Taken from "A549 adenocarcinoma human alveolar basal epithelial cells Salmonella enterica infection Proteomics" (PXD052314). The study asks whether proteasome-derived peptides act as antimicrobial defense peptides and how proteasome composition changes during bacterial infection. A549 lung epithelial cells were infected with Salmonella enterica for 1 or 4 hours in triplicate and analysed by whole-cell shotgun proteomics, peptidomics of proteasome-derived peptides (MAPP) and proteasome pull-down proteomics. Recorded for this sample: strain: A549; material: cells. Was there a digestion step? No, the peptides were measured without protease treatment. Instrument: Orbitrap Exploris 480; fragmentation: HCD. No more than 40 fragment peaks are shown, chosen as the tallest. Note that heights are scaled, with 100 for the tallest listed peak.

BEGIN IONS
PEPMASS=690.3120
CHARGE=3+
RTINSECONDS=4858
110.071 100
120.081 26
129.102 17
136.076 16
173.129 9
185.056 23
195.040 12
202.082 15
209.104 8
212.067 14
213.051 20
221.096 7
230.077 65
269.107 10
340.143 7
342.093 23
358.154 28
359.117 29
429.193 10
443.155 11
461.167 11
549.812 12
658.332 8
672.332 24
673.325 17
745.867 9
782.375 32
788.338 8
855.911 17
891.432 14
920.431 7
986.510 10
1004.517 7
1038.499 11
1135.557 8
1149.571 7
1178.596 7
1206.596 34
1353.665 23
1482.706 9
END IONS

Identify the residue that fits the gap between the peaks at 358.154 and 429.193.
Between the peaks lies a gap of 71.039, matching alanine (A), for which the residue mass is 71.037.

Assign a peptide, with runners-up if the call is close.
DNEFGYSNRVVDLMAHMA, confident

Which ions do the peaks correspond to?
221.096 = y2 | 358.154 = y3 | 429.193 = y4 | 673.325 = y6 | 788.338 = y7 | 672.332 = y12++ | 782.375 = y14++ | 855.911 = y15++ | 920.431 = y16++ | 230.077 = b2 | 359.117 = b3 | 340.143 = y3-H2O | 212.067 = b2-H2O | 213.051 = b2-NH3 | 342.093 = b3-NH3 | 202.082 = a2 | 209.104 = int AH | 269.107 = int HM | 110.071 = imm(H) | 120.081 = imm(F) | 136.076 = imm(Y)

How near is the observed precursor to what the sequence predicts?
The mass error is 0.0 ppm, as the calculated m/z is 690.3120.

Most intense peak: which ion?
Peak at m/z 110.071, assigned imm(H): the immonium ion of histidine.

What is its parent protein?
Glyceraldehyde-3-phosphate dehydrogenase (GAPDH, P04406, Homo sapiens), residues 315 to 332.

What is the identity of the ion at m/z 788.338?
The signal at m/z 788.338 corresponds to y7, namely the last 7 residues (DLMAHMA), charge 1+.